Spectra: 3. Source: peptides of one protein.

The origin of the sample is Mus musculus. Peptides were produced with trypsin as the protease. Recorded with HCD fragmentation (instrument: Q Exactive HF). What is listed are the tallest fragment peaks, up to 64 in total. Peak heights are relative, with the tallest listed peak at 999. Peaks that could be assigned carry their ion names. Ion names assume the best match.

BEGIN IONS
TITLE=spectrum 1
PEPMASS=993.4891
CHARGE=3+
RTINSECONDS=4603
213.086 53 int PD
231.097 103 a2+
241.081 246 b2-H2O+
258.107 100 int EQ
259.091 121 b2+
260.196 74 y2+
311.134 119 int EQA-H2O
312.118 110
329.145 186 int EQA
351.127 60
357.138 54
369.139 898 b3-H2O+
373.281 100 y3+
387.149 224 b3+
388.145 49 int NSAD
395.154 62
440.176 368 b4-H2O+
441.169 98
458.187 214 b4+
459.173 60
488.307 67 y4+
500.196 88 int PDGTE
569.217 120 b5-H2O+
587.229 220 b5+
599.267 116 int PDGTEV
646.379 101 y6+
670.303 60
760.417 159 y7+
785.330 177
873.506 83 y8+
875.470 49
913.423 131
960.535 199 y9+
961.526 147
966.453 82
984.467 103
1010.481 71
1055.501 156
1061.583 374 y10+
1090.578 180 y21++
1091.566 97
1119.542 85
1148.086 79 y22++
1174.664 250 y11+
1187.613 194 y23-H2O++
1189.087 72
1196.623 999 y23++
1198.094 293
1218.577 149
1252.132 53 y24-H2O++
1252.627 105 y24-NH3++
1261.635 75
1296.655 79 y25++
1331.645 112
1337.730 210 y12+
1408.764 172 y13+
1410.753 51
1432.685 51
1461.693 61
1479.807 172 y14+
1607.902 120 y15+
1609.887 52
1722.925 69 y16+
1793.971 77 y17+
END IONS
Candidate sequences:
1. EEQAEPDGTEVADKAAYLTSLNSADLLK: 99%

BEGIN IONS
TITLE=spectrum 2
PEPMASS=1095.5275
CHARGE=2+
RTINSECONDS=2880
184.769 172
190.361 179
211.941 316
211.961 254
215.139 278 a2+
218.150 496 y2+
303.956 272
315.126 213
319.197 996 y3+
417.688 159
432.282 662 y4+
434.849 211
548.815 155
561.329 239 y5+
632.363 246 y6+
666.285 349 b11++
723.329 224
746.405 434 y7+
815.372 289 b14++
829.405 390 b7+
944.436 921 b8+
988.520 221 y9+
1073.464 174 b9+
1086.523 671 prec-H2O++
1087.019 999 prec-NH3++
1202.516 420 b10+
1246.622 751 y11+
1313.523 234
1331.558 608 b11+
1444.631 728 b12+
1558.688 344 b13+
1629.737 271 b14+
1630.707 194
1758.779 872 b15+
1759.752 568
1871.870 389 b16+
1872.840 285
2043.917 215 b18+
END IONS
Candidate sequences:
1. ELTERAEDEEEINAELTAK: 99%

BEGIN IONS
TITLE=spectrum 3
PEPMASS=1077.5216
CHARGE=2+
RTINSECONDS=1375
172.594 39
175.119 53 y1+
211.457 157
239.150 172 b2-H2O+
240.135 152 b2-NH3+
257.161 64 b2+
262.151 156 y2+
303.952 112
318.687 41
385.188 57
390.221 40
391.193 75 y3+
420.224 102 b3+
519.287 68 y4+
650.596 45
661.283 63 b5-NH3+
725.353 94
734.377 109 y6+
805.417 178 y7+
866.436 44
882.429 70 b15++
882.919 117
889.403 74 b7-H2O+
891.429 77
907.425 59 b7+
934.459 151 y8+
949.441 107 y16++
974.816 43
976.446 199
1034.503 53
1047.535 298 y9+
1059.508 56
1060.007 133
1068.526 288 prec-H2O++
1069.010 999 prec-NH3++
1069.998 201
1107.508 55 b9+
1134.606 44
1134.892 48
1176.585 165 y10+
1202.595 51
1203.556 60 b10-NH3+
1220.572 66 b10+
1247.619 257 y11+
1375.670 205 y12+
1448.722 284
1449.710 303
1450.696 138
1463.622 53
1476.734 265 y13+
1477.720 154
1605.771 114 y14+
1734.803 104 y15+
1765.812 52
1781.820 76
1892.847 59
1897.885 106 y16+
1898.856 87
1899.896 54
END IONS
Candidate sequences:
1. QKYEETQAELEASQKESR: 99%

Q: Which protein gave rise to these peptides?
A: Myosin-4 (Myh4, Q5SX39).